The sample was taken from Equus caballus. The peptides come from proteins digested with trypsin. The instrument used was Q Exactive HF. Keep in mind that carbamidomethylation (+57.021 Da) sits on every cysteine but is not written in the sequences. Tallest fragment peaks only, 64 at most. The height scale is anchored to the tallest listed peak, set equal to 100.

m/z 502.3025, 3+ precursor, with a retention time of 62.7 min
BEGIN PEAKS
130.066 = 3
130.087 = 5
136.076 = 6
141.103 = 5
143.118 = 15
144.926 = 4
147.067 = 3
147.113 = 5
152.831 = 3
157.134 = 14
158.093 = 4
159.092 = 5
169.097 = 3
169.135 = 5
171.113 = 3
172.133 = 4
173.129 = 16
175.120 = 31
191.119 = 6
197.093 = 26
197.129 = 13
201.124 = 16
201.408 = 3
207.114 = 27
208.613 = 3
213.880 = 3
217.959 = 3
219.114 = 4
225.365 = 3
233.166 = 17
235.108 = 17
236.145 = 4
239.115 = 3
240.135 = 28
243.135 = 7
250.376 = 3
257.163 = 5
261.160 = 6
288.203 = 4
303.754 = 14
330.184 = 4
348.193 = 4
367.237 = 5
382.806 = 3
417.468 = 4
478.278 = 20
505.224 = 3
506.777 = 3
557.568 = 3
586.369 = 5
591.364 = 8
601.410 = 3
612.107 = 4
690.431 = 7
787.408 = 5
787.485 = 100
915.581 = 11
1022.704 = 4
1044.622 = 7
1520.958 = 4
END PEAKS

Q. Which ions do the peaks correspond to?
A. 175.120 -> y1 | 478.278 -> y4 | 591.364 -> y5 | 690.431 -> y6 | 787.485 -> y7 | 915.581 -> y8 | 1044.622 -> y9 | 201.124 -> b2 | 348.193 -> b3 | 158.093 -> y1-NH3 | 257.163 -> y2-NH3 | 330.184 -> b3-H2O | 173.129 -> a2 | 143.118 -> int(LG-CO) | 169.135 -> int(PV-CO) | 171.113 -> int(LG) | 197.129 -> int(PV) | 207.114 -> int(SF-CO) | 233.166 -> int(FL-CO) | 235.108 -> int(SF) | 243.135 -> int(LE) | 261.160 -> int(FL) | 367.237 -> int(PVLG)

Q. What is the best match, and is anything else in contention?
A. ISFLEKPVLGFVR
Probability correct: 99%

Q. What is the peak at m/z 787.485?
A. The m/z 787.485 peak is y7, meaning the last 7 residues (PVLGFVR), charge 1+.